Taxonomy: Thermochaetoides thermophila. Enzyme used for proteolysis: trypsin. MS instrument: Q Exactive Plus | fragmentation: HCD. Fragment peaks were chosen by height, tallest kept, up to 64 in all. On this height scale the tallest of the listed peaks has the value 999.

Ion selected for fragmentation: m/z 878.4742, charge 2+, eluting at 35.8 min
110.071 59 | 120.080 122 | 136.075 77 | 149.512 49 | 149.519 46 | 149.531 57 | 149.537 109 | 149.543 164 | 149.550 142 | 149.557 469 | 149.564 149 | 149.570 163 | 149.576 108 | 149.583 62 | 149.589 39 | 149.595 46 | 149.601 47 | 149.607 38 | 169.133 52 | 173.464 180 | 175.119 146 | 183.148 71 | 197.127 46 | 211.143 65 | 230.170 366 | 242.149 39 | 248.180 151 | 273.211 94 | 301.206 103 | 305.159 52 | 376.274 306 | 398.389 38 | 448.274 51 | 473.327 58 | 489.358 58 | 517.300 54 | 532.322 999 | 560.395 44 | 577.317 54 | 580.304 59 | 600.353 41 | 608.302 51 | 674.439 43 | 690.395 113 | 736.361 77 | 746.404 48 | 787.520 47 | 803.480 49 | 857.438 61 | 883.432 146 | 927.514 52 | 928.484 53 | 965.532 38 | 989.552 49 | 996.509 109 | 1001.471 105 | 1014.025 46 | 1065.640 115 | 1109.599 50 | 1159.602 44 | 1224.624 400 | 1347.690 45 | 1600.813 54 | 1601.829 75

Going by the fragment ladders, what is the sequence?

At charge 2+, a precursor m/z of 878.4742 gives a neutral mass of 1754.934 Da.

b ladder, read from the N-terminal end, beginning with a proton (1.007):
b1 301.206: +300.199 = A with the terminal +229.16
b2 448.274: +147.068 = F
b3 608.302: +160.028 = C(+57.02)
b4 736.361: +128.059 = Q
b5 883.432: +147.071 = F
b6 996.509: +113.077 = L/I
b7 1109.599: +113.090 = L/I
b8 1224.624: +115.025 = D
Gap from the last b ion to MH+ - H2O: 513.31 = an open gap

So far the sequence reads [TMT6plex]-AFC[Carbamidomethyl]QFLLD(513.31 Da), with masses in place of the unread parts. Mass does not tell L from I, so L stands for either.

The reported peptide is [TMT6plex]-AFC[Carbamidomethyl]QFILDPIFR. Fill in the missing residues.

PIFR weighs 513.306, for the gap of 513.31.
The whole peptide comes to 1754.938 Da, against 1754.934 measured.

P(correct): 99%
Ions assigned: y1 at 175.12 | y4 at 532.32 | b1 at 301.21 | b2 at 448.27 | b3 at 608.30 | b4 at 736.36 | b5 at 883.43 | b6 at 996.51 | b7 at 1109.60 | b8 at 1224.62 | y2-NH3 at 305.16 | a1 at 273.21 | a3 at 580.30 | F immonium at 120.08 | cleaved tag at 230.17